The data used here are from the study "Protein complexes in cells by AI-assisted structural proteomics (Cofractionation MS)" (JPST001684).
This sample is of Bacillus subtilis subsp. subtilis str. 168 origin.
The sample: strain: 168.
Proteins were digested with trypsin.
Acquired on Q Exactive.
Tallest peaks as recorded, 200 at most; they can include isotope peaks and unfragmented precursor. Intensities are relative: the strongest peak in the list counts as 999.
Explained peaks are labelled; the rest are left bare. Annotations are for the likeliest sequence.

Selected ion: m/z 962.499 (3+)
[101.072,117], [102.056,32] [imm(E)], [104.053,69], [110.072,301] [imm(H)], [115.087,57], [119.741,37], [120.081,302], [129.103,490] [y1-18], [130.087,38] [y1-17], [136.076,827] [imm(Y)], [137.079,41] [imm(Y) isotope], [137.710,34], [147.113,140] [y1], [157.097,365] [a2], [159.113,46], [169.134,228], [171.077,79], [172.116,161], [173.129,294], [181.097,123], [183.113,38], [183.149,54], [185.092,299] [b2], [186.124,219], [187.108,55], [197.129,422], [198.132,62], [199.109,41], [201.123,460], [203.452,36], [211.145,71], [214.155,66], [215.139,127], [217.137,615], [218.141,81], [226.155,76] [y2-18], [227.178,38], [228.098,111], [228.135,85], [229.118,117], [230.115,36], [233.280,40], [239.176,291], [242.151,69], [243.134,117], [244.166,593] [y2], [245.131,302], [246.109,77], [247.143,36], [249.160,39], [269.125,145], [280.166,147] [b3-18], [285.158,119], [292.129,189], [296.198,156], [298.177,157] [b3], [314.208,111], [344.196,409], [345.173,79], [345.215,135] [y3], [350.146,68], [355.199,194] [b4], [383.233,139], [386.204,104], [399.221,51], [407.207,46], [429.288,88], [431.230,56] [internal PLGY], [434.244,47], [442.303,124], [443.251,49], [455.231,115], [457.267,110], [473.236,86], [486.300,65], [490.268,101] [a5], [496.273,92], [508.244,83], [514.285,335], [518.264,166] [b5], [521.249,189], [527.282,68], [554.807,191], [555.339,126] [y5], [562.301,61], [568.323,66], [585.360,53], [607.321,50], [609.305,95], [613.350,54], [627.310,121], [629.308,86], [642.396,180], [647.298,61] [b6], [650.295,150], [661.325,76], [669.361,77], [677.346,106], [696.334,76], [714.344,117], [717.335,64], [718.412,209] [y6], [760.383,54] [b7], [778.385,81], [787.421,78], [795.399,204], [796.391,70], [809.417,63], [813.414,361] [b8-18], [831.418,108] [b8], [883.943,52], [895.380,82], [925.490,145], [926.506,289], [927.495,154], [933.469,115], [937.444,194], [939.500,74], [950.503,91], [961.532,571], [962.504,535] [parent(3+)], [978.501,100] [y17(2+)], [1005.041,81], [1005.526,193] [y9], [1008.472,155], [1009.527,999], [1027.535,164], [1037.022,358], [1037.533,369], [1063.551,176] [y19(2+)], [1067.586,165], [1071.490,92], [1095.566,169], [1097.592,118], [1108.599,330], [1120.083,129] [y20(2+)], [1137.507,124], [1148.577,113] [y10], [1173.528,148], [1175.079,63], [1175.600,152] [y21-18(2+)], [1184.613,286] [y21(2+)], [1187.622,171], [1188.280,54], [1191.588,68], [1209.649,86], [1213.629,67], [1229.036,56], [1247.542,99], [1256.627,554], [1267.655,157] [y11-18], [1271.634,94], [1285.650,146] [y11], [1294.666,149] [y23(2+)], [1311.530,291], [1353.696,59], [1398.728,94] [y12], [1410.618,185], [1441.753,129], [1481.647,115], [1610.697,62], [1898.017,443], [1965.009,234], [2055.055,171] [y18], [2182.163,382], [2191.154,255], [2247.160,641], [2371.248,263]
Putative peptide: SPLGYELAVTDIEVIHE[Methyl]ATDYPITPK, 85% or none of these, 15%
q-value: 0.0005
Organism: Bacillus subtilis
Measured neutral mass: 2884.475 Da
Stretches of unproven order: S1-P2, T10-V14, A18-D20, P22-I23